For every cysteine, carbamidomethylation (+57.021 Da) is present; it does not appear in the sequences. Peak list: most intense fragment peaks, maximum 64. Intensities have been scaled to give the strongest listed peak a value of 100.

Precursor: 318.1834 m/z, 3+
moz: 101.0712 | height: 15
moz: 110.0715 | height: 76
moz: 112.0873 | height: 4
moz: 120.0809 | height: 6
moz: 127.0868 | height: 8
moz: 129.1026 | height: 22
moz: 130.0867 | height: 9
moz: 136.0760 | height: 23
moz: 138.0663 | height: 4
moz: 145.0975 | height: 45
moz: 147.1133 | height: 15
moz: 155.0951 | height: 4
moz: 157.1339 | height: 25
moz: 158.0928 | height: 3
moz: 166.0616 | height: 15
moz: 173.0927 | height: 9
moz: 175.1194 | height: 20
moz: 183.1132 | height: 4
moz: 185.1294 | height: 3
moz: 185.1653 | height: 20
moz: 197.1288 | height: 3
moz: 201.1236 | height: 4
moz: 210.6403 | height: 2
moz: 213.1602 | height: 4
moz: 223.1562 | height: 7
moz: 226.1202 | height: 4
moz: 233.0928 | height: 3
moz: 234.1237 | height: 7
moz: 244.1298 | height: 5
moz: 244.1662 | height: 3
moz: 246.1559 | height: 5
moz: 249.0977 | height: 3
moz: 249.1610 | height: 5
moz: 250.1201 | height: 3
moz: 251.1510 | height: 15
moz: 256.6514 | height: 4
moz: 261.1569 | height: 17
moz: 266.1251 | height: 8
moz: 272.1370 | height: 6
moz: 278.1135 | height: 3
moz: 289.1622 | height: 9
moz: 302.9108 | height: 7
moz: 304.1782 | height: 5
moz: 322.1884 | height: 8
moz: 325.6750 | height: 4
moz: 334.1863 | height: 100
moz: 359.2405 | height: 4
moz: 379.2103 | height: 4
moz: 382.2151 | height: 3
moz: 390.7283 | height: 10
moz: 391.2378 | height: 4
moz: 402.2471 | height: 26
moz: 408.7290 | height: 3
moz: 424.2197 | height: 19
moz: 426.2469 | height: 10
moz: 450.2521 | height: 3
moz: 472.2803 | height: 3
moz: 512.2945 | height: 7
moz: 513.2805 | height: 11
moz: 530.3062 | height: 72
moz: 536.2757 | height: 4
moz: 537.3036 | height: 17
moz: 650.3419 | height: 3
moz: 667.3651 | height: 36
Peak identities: 175.1194 -> y1 +R | 289.1622 -> y2 +N | 402.2471 -> y3 +L | 530.3062 -> y4 +Q | 667.3651 -> y5 +H | 334.1863 -> y5++ | 390.7283 -> y6++ +I | 426.2469 -> y7++ +A | 173.0927 -> b2 +TA | 158.0928 -> y1-NH3 | 272.1370 -> y2-NH3 | 512.2945 -> y4-H2O | 513.2805 -> y4-NH3 | 650.3419 -> y5-NH3 | 325.6750 -> y5-NH3++ | 382.2151 -> y6-NH3++ | 145.0975 -> a2 | 157.1339 -> AI-CO internal | 185.1294 -> AI internal | 223.1562 -> IH-CO internal | 251.1510 -> IH internal | 266.1251 -> HQ internal | 322.1884 -> AIH internal | 379.2103 -> IHQ internal | 101.0712 -> imm Q | 110.0715 -> imm H | 112.0873 -> imm R-NH3
Matches: {"TAIHQLNR": "almost certain"}
Calculated mass: 951.5250 Da | Error: +3.5 ppm | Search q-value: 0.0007 | Observed mass: 951.528 Da

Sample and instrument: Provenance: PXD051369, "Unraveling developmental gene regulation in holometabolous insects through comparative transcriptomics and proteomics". The analysed material came from Bombyx mori. Experimental condition: material: whole animal; time: pupa, day 3 post-pupation; stage: pupa. The protease here was trypsin. Spectra from Orbitrap Exploris 480, fragmentation method HCD.